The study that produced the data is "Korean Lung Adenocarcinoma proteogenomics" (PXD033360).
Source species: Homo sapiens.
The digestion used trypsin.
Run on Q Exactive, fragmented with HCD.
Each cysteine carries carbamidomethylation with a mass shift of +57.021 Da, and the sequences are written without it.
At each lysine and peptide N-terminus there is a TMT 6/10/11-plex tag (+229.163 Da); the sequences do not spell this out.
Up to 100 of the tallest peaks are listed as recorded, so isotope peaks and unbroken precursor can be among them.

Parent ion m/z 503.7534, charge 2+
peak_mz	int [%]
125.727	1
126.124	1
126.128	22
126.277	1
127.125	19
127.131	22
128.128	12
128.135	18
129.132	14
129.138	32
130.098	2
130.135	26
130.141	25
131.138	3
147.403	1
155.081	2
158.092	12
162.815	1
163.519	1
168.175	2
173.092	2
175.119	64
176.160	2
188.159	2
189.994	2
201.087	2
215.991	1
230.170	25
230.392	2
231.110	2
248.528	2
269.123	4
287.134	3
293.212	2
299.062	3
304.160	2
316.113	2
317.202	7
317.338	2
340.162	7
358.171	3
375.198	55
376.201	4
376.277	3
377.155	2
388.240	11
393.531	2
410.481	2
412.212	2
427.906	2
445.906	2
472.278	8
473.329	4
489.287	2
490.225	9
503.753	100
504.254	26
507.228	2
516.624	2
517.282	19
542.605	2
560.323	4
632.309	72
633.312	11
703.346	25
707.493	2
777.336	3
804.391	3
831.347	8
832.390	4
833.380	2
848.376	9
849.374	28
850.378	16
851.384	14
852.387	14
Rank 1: SAEDAER (confidence 0.99)
Precursor mass error: -0.7 ppm
Intensity explained: 79%
Backbone bonds with an ion: 6 of 6
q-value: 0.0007
Observed mass: 1005.492 Da
Order taken from the database: none
Ion assignments:
503.753,precursor^2
632.309,b4
175.119,y1
375.198,y3
129.138,reporter ion
504.254,precursor^2+i
130.135,reporter ion
703.346,b5
230.170,cleaved tag
130.141,reporter ion
127.131,reporter ion
126.128,reporter ion
517.282,b3
127.125,reporter ion
128.135,reporter ion
129.132,reporter ion
128.128,reporter ion
158.092,y1-17
633.312,b4+i
388.240,b2
490.225,y4
317.202,b1
832.390,b6
376.201,y3+i
358.171,y3-17
804.391,a6
131.138,reporter ion
287.134,y2-17
489.287,a3
304.160,y2
201.087,internal AE
316.113,internal AED
173.092,internal AE-28
126.124,reporter ion